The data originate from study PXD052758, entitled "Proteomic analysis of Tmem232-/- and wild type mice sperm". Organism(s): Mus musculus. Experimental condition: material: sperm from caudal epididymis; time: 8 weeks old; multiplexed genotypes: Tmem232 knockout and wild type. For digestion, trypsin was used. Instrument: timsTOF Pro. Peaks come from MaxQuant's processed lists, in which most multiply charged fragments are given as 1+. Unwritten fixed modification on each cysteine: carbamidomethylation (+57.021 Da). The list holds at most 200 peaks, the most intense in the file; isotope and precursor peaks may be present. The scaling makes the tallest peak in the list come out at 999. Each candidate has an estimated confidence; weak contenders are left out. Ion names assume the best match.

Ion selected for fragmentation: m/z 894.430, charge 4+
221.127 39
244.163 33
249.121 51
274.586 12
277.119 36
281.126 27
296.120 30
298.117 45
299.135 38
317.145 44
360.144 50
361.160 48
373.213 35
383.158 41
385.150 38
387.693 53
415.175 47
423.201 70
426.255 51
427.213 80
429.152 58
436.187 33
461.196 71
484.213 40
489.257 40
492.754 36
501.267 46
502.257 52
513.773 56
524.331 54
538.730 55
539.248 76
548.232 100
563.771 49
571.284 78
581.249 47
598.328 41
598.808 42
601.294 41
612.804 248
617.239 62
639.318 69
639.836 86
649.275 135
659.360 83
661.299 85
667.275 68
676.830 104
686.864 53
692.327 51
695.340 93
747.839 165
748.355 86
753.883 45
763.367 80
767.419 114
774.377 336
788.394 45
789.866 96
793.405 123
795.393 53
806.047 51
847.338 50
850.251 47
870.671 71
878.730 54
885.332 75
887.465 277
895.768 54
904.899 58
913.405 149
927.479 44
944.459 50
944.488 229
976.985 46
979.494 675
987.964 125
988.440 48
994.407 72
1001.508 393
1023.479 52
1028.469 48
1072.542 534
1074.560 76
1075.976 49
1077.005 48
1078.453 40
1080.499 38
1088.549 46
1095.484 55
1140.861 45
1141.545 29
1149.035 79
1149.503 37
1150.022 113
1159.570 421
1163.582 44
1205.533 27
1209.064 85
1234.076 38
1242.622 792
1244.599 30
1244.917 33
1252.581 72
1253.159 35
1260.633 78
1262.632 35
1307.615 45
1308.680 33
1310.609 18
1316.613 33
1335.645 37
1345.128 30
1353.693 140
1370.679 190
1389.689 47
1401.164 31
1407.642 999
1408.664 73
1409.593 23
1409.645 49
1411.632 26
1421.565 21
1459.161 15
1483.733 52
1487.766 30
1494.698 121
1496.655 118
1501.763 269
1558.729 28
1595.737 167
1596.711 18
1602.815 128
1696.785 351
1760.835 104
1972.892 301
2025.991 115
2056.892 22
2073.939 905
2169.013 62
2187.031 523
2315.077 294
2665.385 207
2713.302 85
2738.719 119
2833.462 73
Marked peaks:
y4: 524.331
y6 +NE: 767.419
y8 +PD: 979.494
y11 +SED: 1310.609
y12 +P: 1407.642
y13 +S: 1494.698
y13 2+: 747.839
y14 +T: 1595.737
y15 +T: 1696.785
y16 2+ +E: 913.405
y17 +F: 1972.892
y18 +T: 2073.939
y19 +I: 2187.031
y20 +Q: 2315.077
y21 3+ +T: 806.047
y26 2+: 1401.164
b7: 659.360
b8 +D: 774.377
b8 2+: 387.693
b9 +L: 887.465
b10 +G: 944.488
b11 +G: 1001.508
b11 2+: 501.267
b12 +A: 1072.542
b13 +S: 1159.570
b14 +T: 1260.633
b16 +QI: 1501.763
b17 +T: 1602.815
y9-NH3 2+: 539.248
y10-H2O: 1205.533
y14-NH3 2+: 789.866
y16-NH3 2+: 904.899
y18-NH3: 2056.892
y18-H2O 2+: 1028.469
y19-H2O: 2169.013
y20-H2O 2+: 1149.035
y24-NH3 2+: 1307.615
b13-H2O: 1141.545
b13-H2O 2+: 571.284
b14-H2O: 1242.622
b15-H2O: 1370.679
b16-H2O: 1483.733
b17-NH3 2+: 793.405
internal FE: 277.119
internal STQ-H2O: 299.135
internal STQ: 317.145
Sequences that fit:
* KGTLGAMDLGGASTQITFETTSPSEDPDNEVHLR, 0.99
PTMs: none
Chemical formula: C150H240N42O57S
Calculated mass: 3573.6893 Da
Explained intensity: 62%
Bond coverage: 20 of 33
Organism: Mus musculus
Measured neutral mass: 3573.691 Da
Order taken from the database: K1-M7, S24-D26, P27-D28, N29-E30, V31-R34